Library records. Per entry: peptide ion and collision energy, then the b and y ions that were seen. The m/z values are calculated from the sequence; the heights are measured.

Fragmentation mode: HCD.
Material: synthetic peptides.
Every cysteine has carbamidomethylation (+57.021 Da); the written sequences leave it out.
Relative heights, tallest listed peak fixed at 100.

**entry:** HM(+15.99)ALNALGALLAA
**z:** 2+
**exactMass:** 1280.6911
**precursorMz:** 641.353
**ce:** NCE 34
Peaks
161.092 / 8 "y2"
274.176 / 4 "y3"
285.102 / 2 "b2"
327.655 / 13 "b6(2+)"
384.197 / 28 "b7(2+)"
412.708 / 100 "b8(2+)"
448.226 / 31 "b9(2+)"
469.223 / 2 "b4"
504.768 / 4 "b10(2+)"
583.266 / 5 "b5"
654.303 / 23 "b6"
767.387 / 10 "b7"
824.408 / 32 "b8"
895.445 / 100 "b9"
1008.530 / 39 "b10"

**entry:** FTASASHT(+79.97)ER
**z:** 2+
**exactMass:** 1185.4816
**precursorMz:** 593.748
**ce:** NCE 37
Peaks
175.119 / 91 "y1"
249.123 / 89 "b2"
304.162 / 100 "y2"
390.655 / 30 "y6(2+)"
434.171 / 35 "y7(2+)"
520.214 / 30 "y9(2+)"
709.266 / 31 "y5"
867.336 / 57 "y7"
938.373 / 57 "y8"

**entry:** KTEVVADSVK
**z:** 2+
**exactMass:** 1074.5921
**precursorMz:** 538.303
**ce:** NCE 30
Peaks
147.113 / 64 "y1"
230.150 / 15 "b2"
246.181 / 14 "y2"
333.213 / 37 "y3"
359.193 / 6 "b3"
448.240 / 15 "y4"
458.261 / 11 "b4"
519.277 / 29 "y5"
557.329 / 10 "b5"
618.346 / 39 "y6"
628.366 / 8 "b6"
717.414 / 33 "y7"
743.393 / 26 "b7"
830.425 / 25 "b8"
846.457 / 65 "y8"
929.494 / 39 "b9"
947.504 / 100 "y9"

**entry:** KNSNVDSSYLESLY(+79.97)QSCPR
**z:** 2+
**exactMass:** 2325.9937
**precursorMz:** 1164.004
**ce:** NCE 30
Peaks
175.119 / 11 "y1"
243.145 / 12 "b2"
272.172 / 38 "y2"
432.202 / 15 "y3"
519.234 / 16 "y4"
543.289 / 35 "b5"
647.293 / 39 "y5"
658.315 / 68 "b6"
832.380 / 15 "b8"
890.323 / 38 "y6"
995.443 / 13 "b9"
1003.407 / 20 "y7"
1090.439 / 100 "y8"
1108.527 / 17 "b10"
1219.481 / 58 "y9"
1237.570 / 22 "b11"
1332.565 / 41 "y10"
1582.661 / 21 "y12"
1669.693 / 47 "y13"

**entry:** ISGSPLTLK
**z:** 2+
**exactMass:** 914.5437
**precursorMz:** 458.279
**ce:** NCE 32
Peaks
147.113 / 4 "y1"
201.123 / 17 "b2"
260.197 / 4 "y2"
286.194 / 2 "y5(2+)"
361.245 / 14 "y3"
442.230 / 2 "b5"
474.329 / 2 "y4"
571.381 / 28 "y5"
656.361 / 3 "b7"
658.413 / 5 "y6"
715.435 / 43 "y7"
802.467 / 100 "y8"

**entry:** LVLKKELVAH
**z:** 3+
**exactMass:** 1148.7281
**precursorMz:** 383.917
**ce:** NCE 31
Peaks
156.077 / 100 "y1"
213.160 / 13 "b2"
227.114 / 25 "y2"
326.182 / 9 "y3"
348.706 / 5 "y6(2+)"
412.753 / 27 "y7(2+)"
439.266 / 8 "y4"
469.295 / 32 "y8(2+)"
518.829 / 20 "y9(2+)"
568.309 / 12 "y5"
696.404 / 30 "y6"
711.476 / 4 "b6"
824.499 / 8 "y7"